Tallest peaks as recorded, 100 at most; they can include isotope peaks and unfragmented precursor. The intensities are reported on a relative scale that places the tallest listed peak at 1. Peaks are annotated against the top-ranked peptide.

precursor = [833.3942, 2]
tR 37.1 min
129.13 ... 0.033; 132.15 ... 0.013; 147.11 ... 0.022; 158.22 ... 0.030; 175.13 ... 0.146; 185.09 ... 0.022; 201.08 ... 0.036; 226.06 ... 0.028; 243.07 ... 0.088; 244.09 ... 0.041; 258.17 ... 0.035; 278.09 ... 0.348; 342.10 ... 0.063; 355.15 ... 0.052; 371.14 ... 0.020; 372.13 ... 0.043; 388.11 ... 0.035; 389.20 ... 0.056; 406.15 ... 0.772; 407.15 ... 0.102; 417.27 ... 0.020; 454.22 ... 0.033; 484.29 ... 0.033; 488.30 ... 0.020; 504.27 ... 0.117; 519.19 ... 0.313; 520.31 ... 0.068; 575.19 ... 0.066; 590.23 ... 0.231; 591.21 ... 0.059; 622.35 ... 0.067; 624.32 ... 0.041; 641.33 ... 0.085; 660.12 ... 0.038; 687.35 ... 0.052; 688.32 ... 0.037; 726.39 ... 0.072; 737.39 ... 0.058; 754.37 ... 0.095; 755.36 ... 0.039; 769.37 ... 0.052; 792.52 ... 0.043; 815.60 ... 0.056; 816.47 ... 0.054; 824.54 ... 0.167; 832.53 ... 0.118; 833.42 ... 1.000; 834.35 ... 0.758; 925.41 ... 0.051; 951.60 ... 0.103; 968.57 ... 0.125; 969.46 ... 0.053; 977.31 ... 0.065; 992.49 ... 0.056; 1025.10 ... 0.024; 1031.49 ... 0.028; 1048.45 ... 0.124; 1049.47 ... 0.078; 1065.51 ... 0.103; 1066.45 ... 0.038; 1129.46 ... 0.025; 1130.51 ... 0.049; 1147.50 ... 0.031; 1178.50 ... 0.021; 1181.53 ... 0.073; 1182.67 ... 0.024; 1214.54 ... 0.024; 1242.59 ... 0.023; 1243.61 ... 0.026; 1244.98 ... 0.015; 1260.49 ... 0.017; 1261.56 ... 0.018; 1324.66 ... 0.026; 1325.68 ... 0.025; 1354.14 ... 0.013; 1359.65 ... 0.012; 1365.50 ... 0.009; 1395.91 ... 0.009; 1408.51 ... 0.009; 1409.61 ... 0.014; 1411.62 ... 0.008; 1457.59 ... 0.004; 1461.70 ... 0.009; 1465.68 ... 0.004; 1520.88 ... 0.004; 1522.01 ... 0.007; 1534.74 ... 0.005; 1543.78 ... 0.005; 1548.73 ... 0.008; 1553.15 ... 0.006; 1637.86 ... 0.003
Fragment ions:
m/z 175.13: y1 +R
m/z 278.09: y2 +C
m/z 406.15: y3 +Q
m/z 519.19: y4 +I
m/z 590.23: y5 +A
m/z 1181.53: y10
m/z 769.37: y13++ +ENI
m/z 258.17: b2 +QE
m/z 372.13: b3 +N
m/z 641.33: b5 +IR
m/z 754.37: b6 +I
m/z 925.41: b8 +NG
m/z 1147.50: b10 +C(triox)A
m/z 1260.49: b11 +I
m/z 388.11: y3-H2O
m/z 389.20: y3-NH3
m/z 355.15: b3-NH3
m/z 624.32: b5-NH3
m/z 737.39: b6-NH3
m/z 1129.46: b10-H2O
m/z 1130.51: b10-NH3
m/z 1242.59: b11-H2O
m/z 1243.61: b11-NH3
m/z 726.39: a6
m/z 1048.45: a9
m/z 824.54: precursor-H2O++
m/z 407.15: y3 isotope
m/z 520.31: y4 isotope
m/z 755.36: b6 isotope
m/z 1182.67: y10 isotope
Possible identities:
  QENIRINGC(triox)AIQCR - high
Modified residues: trioxidation on C9
Molecular formula: C64H112N24O24S2
Precursor mass error: +0.9 ppm
Neutral mass: 1664.774 Da
Stretches of unproven order: N7-G8

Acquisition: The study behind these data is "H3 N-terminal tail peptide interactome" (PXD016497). Source species: Xenopus laevis. Sample details: material: egg extract; extract: biotinylated H3.3 N-terminal tail peptide pull-down, streptavidin beads. For digestion, trypsin was used. Precursors were fragmented using HCD; instrument: Orbitrap Fusion. Expect fragment mass errors of up to 0.5 m/z.